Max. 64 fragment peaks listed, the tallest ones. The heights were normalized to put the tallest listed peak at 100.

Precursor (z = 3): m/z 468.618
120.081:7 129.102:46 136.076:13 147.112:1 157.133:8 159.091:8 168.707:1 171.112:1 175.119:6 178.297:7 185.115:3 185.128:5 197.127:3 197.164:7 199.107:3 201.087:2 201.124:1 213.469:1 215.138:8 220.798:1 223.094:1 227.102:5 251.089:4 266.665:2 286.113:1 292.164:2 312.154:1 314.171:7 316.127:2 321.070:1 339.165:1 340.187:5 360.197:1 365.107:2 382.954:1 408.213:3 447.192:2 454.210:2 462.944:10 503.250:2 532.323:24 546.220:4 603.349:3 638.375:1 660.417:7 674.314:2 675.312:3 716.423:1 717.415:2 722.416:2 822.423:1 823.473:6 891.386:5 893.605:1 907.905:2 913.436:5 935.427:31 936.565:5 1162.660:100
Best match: KIPELYKPIFR [secure]
Chemical formula: C69H110N16O15
Matched intensity: 51%
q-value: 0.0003
Source protein: Dedicator of cytokinesis protein 8 (DOCK8, Q8NF50)
Organism: Homo sapiens
Measured neutral mass: 1402.832 Da
Fragment ions:
y9	1162.660
y4	532.323
imm. Y	136.076
p-17^3	462.944
imm. F	120.081
y5	660.417
y6	823.473
y1	175.119
int. IPE	340.187
y7	936.565
int. PE	227.102
int. PE-28	199.107
int. YK	292.164
y4^2	266.665
int. PELY	503.250
y10^2	638.375

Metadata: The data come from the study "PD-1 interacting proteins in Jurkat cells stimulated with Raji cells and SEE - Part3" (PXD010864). Sampled organism(s): Homo sapiens. Sample conditions: strain: Jurkat T cells with Raji B cells; material: cell lysate; extract: Strep-Tactin affinity purification of PD-1 complexes. Peptides were generated by digestion with trypsin. Mass spectrometer: Orbitrap Fusion Lumos. Fragments with a clear isotope pattern were recalculated as singly charged ions.